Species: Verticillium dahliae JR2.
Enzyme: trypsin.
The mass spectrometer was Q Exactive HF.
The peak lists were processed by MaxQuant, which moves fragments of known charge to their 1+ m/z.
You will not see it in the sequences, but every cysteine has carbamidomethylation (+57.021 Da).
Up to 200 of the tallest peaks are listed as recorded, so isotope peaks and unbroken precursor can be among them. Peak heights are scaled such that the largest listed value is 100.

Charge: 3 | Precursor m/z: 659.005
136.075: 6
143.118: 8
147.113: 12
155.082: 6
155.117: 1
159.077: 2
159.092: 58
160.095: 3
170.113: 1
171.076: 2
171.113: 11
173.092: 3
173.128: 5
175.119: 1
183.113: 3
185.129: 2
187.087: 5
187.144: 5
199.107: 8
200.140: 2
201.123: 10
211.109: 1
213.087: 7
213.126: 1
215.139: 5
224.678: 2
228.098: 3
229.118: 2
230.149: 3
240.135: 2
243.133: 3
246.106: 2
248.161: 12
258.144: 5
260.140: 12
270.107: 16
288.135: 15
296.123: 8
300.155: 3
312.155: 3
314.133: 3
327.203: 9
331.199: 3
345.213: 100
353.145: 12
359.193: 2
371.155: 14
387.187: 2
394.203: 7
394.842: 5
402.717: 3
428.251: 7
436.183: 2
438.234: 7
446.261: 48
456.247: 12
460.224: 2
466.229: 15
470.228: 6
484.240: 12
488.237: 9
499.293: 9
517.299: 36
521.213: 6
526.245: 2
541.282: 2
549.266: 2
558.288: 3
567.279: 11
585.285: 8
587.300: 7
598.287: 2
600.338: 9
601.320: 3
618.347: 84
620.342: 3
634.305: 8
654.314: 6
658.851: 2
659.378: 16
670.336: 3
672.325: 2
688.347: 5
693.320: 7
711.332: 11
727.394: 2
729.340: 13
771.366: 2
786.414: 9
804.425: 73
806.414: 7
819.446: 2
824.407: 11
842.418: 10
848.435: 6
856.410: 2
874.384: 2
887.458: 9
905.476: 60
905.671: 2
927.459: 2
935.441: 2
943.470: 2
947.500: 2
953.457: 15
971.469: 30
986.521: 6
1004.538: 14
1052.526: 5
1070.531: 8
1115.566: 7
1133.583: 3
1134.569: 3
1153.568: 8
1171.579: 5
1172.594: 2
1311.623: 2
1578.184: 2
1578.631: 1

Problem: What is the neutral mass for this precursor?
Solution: 1973.993 Da, calculated as (m/z − 1.00728) × 3.

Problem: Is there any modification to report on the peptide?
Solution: The answer is no.

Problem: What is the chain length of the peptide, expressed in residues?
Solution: 19 residues.

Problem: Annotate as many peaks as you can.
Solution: 147.113 (y1 +K), 248.161 (y2 +T), 345.213 (y3 +P), 446.261 (y4 +T), 517.299 (y5 +A), 618.347 (y6 +T), 804.425 (y7 +W), 402.717 (y7^2), 905.476 (y8 +T), 1004.538 (y9 +V), 1133.583 (y10 +E), 155.082 (b2 +GP), 270.107 (b3 +D), 371.155 (b4 +T), 484.240 (b5 +I), 585.285 (b6 +T), 672.325 (b7 +S), 729.340 (b8 +G), 842.418 (b9 +L), 971.469 (b10 +E), 1070.531 (b11 +V), 1171.579 (b12 +T), 230.149 (y2-18), 327.203 (y3-18), 428.251 (y4-18), 499.293 (y5-18), 600.338 (y6-18), 601.320 (y6-17), 786.414 (y7-18), 394.203 (y7-17^2), 887.458 (y8-18), 986.521 (y9-18), 1115.566 (y10-18), 558.288 (y10-18^2), 353.145 (b4-18), 466.229 (b5-18), 567.279 (b6-18), 654.314 (b7-18), 711.332 (b8-18), 824.407 (b9-18), 953.457 (b10-18), 1052.526 (b11-18), 1153.568 (b12-18), 456.247 (a5), 943.470 (a10), 143.118 (internal-GL-28), 171.113 (internal-GL), 173.092 (internal-TA), 173.128 (internal-VT-28), 183.113 (internal-VT-18), 187.144 (internal-TI-28), 199.107 (internal-TP), 201.123 (internal-VT), 211.109 (internal-EV-18), 213.087 (internal-PD), 215.139 (internal-TI), 229.118 (internal-EV), 240.135 (internal-SGL-18), 243.133 (internal-LE), 258.144 (internal-SGL), 260.140 (internal-TW-28), 288.135 (internal-TW), 296.123 (internal-PDT-18), 300.155 (internal-GLE), 314.133 (internal-PDT), 359.193 (internal-ITSG), 387.187 (internal-SGLE), 159.092 (imm. W), 160.095 (imm. W+i)

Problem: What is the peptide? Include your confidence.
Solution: GPDTITSGLEVTWTATPTK (confidence 0.99)

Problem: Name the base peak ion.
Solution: Identity of m/z 345.213: y3 - the last 3 residues (PTK), charge 1+.